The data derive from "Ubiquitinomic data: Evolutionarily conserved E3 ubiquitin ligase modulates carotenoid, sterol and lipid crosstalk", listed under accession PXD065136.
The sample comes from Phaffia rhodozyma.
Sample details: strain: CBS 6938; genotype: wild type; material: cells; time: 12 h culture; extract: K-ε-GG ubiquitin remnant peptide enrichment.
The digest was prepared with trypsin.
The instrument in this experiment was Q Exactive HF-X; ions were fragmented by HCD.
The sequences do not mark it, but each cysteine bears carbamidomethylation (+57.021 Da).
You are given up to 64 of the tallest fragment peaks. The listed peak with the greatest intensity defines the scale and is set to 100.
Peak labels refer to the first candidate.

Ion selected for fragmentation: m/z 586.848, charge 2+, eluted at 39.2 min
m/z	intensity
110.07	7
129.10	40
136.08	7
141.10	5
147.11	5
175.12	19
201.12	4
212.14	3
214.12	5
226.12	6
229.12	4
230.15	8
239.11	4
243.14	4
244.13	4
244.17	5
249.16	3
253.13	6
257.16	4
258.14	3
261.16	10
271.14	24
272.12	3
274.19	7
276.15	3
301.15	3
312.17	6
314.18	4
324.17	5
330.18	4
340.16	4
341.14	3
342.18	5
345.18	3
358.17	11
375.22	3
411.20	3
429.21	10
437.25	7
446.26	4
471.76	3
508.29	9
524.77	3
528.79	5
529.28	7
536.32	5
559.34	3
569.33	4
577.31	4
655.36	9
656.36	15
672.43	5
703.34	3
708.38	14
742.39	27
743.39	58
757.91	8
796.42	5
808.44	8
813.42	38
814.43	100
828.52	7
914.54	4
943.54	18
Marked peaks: y1-H2O (129.10), y1 (147.11), b2-H2O (212.14), b2 (230.15), y2-H2O (258.14), y2 (276.15), b3 (345.18), y3 (375.22), y4 (446.26), y10^2 (536.32), y5 (559.34), y6 (672.43), y8 (828.52), y9 (943.54)
Top hit: TKDGVILAVEK
Confidence: 90%
Modifications: none | Chemical formula: C52H93N13O17 | Backbone bonds with an ion: 9 of 10 | Source protein: Proteasome subunit alpha type (A0A0F7SED7) | Neutral mass: 1171.681 Da | Residues whose order the peaks leave open: G4-V5